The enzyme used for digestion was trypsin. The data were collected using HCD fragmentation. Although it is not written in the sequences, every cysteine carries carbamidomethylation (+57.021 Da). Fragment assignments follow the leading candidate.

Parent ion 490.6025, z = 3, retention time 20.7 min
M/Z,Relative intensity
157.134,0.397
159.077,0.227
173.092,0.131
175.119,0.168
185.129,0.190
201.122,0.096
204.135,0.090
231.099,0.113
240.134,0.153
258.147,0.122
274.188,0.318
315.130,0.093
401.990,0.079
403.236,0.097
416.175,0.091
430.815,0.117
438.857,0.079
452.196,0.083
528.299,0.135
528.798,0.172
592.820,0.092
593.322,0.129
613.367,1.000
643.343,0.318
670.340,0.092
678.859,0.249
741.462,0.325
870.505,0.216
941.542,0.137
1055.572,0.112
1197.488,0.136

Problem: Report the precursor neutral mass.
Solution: 1468.786 Da, i.e. (m/z − 1.00728) × 3.

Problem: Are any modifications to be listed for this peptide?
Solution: Nope.

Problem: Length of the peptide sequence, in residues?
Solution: A total of 13 residues.

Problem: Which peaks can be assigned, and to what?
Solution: 175.12 y1, 274.19 y2, 613.37 y5, 741.46 y6, 870.51 y7, 941.54 y8, 528.30 y9 2+, 592.82 y10 2+, 643.34 y11 2+, 678.86 y12 2+, 185.13 b2, 157.13 a2, 173.09 internal AT, 231.10 internal TE, 240.13 internal EK-H2O, 258.15 internal EK, 315.13 internal ENA, 416.18 internal ATEN, 528.80 y9 2+ 13C, 593.32 y10 2+ 13C

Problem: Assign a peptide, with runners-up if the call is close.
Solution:
#1 IATENAEKPIEVR [near certain]

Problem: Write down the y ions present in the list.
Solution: y1, y2, y5, y6, y7, y8, y9, y10, y11 and y12.